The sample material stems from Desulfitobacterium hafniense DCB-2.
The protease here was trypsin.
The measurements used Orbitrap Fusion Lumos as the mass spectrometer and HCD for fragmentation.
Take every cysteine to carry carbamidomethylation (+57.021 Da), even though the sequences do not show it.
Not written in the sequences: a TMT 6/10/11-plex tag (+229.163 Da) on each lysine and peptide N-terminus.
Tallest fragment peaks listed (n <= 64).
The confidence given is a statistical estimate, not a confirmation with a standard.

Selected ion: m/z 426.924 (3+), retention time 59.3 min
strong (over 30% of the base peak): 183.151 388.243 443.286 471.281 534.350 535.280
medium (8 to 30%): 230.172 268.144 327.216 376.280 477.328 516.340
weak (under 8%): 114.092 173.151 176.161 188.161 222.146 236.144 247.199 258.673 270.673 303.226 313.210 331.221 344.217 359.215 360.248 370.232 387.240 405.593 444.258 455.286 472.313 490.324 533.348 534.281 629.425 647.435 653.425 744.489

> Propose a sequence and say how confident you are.
TGM(+15.99)PIGTK (99%)

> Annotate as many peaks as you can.
376.280 is y1+, 477.328 is y2+, 534.350 is y3+, 647.435 is y4+, 744.489 is y5+, 331.221 is b1+, 388.243 is b2+, 535.280 is b3+, 516.340 is y3-H2O+, 258.673 is y3-H2O++, 629.425 is y4-H2O+, 370.232 is b2-H2O+, 471.281 is b3-CH4SO+, 303.226 is a1+, 360.248 is a2+, 405.593 is prec-CH4SO+++, 230.172 is tag ion